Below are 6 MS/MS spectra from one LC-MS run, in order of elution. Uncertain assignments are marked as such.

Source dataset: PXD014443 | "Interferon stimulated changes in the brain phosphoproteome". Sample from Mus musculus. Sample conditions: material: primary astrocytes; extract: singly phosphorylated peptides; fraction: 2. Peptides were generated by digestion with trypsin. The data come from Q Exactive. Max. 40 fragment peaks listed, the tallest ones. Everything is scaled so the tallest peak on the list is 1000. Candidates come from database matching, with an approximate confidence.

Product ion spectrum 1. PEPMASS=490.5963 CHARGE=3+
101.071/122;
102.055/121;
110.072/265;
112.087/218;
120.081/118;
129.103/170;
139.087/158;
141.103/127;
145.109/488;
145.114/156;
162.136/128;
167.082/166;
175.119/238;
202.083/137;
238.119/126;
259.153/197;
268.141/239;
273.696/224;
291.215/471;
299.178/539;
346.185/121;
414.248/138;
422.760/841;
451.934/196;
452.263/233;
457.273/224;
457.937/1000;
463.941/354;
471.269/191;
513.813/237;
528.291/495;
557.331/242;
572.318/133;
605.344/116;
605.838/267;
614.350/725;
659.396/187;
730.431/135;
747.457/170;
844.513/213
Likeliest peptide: (itraq4)-NSLS(ph)PATQRK(itraq4), probability 0.99
Modified residues: an iTRAQ 4-plex tag on the N-terminus, phosphorylation on S4 and an iTRAQ 4-plex tag on K10
Precursor mass error: +1.9 ppm
Species: Mus musculus
Marked peaks: 291.215 y1 | 747.457 y5 | 844.513 y6 | 422.760 y6^2+ | 259.153 b1 | 346.185 b2 | 659.396 y4-NH3 | 730.431 y5-NH3 | 414.248 y6-NH3^2+ | 457.273 y7-H3PO4^2+ | 513.813 y8-H3PO4^2+ | 557.331 y9-H3PO4^2+ | 528.291 b4-H3PO4 | 457.937 precursor-H3PO4^3+ | 101.071 imm Q | 112.087 imm R-NH3 | 145.109 intact tag

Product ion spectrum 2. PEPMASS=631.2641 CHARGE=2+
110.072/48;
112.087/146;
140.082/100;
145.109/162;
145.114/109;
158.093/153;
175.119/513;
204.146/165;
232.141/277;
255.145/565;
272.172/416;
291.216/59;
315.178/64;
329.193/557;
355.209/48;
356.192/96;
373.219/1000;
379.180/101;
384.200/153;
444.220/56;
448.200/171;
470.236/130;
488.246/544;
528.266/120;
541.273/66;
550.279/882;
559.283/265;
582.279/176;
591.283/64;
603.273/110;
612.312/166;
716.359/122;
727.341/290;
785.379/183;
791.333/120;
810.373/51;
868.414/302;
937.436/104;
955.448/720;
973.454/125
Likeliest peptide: (itraq4)-SM(ox)S(ph)IDDTPR, probability 0.99
Modified residues: an iTRAQ 4-plex tag on the N-terminus, oxidation on M2 and phosphorylation on S3
Precursor mass error: -3.4 ppm
Species: Mus musculus
Marked peaks: 175.119 y1 | 272.172 y2 | 373.219 y3 | 488.246 y4 | 603.273 y5 | 716.359 y6 | 232.141 b1 | 379.180 b2 | 158.093 y1-NH3 | 255.145 y2-NH3 | 355.209 y3-H2O | 356.192 y3-NH3 | 470.236 y4-H2O | 785.379 y7-H3PO4 | 315.178 b2-CH4SO | 448.200 b3-H3PO4 | 791.333 b6-H3PO4 | 204.146 a1 | 582.279 precursor-H3PO4^2+ | 112.087 imm R-NH3 | 145.109 intact tag

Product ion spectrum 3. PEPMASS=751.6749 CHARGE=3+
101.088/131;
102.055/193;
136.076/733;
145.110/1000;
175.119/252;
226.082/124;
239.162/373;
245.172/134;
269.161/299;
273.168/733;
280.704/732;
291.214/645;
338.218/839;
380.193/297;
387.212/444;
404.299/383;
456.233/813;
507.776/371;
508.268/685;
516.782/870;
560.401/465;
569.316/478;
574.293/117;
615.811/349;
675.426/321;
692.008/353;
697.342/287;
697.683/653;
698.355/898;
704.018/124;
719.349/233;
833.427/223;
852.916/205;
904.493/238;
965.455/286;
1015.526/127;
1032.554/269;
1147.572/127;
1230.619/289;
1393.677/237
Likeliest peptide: (itraq4)-QNS(ph)LEYM(ox)DQNDDRLK(itraq4), probability 0.99
Modified residues: an iTRAQ 4-plex tag on the N-terminus, phosphorylation on S3, oxidation on M7 and an iTRAQ 4-plex tag on K15
Precursor mass error: +0.2 ppm
Species: Mus musculus
Marked peaks: 291.214 y1 | 404.299 y2 | 560.401 y3 | 280.704 y3^2+ | 675.426 y4 | 338.218 y4^2+ | 904.493 y6 | 1032.554 y7 | 516.782 y7^2+ | 1147.572 y8 | 574.293 y8^2+ | 273.168 b1 | 387.212 b2 | 1015.526 y7-NH3 | 507.776 y7-H2O^2+ | 508.268 y7-NH3^2+ | 1230.619 y9-CH4SO | 1393.677 y10-CH4SO | 456.233 b3-H3PO4 | 569.316 b4-H3PO4 | 698.355 b5-H3PO4 | 245.172 a1 | 102.055 imm E | 136.076 imm Y | 145.110 intact tag

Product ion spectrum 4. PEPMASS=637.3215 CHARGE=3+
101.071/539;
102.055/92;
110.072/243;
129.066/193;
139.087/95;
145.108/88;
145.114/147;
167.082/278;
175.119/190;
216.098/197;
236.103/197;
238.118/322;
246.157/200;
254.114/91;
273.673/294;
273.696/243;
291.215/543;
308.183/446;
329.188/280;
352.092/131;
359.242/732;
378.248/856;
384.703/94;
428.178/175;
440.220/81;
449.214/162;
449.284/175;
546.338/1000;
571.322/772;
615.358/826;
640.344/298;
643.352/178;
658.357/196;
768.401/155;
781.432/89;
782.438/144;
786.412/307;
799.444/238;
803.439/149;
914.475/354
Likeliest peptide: (itraq4)-TLPDSQQVPSS(ph)PASK(itraq4), probability 0.90; or (itraq4)-TLPDSQQVPS(ph)SPASK(itraq4), probability 0.05
Same sequence; the site is what is uncertain.
Modified residues: an iTRAQ 4-plex tag on the N-terminus, phosphorylation on S11 and an iTRAQ 4-plex tag on K15
Precursor mass error: -0.6 ppm
Species: Mus musculus
Marked peaks, taking the likeliest candidate: 291.215 y1 | 378.248 y2 | 449.284 y3 | 546.338 y4 | 273.673 y4^2+ | 449.214 y7^2+ | 246.157 b1 | 359.242 b2 | 571.322 b4 | 658.357 b5 | 786.412 b6 | 914.475 b7 | 615.358 y5-H3PO4 | 308.183 y5-H3PO4^2+ | 799.444 y7-H3PO4 | 640.344 b5-H2O | 768.401 b6-H2O | 216.098 int. SQ | 352.092 int. PSS(ph) | 428.178 int. PDSQ | 101.071 imm Q | 145.108 intact tag

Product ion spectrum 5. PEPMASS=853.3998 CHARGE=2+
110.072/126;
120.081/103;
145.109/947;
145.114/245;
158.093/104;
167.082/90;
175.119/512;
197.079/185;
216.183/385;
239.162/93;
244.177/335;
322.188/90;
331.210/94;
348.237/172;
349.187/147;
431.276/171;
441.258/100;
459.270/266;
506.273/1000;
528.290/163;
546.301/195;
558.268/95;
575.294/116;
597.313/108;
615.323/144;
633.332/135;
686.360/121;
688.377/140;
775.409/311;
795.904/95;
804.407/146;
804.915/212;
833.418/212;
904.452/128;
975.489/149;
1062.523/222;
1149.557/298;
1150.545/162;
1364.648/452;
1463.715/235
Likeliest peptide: (itraq4)-VSQSSAESLS(ph)PSFR, probability 0.98
Modified residues: an iTRAQ 4-plex tag on the N-terminus and phosphorylation on S10
Precursor mass error: +0.5 ppm
Species: Mus musculus
Marked peaks: 175.119 y1 | 322.188 y2 | 506.273 y4 | 244.177 b1 | 331.210 b2 | 459.270 b3 | 546.301 b4 | 633.332 b5 | 833.418 b7 | 158.093 y1-NH3 | 575.294 y5-H3PO4 | 688.377 y6-H3PO4 | 775.409 y7-H3PO4 | 904.452 y8-H3PO4 | 975.489 y9-H3PO4 | 1062.523 y10-H3PO4 | 1149.557 y11-H3PO4 | 1364.648 y13-H3PO4 | 441.258 b3-H2O | 528.290 b4-H2O | 615.323 b5-H2O | 686.360 b6-H2O | 216.183 a1 | 431.276 a3 | 804.407 precursor-H3PO4^2+ | 120.081 imm F | 145.109 intact tag | 804.915 precursor-H3PO4^2+ 13C

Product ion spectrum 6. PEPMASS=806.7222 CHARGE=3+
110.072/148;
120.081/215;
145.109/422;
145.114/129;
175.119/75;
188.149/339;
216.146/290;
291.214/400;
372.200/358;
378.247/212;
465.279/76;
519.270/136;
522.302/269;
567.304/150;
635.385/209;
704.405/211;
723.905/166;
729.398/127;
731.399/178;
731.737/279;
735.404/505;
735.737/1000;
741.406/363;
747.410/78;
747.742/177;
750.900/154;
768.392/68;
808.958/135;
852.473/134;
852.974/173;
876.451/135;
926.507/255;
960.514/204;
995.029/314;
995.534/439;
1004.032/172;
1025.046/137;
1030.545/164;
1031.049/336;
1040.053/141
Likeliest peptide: (itraq4)-ASS(ph)FSGISILTRGDS(ph)IGSSK(itraq4), probability 0.60; or (itraq4)-AS(ph)SFSGISILTRGDS(ph)IGSSK(itraq4), probability 0.30
Same sequence; the site is what is uncertain.
Species: Mus musculus
Marked peaks, taking the likeliest candidate: 291.214 y1 | 378.247 y2 | 465.279 y3 | 522.302 y4 | 635.385 y5 | 216.146 b1 | 704.405 y6-H3PO4 | 876.451 y8-H3PO4 | 567.304 y10-H3PO4^2+ | 723.905 y13-H3PO4^2+ | 808.958 y15-H3PO4^2+ | 852.473 y16-H3PO4^2+ | 372.200 b3-H3PO4 | 519.270 b4-H3PO4 | 188.149 a1 | 120.081 imm F | 145.109 intact tag | 852.974 y16-H3PO4^2+ 13C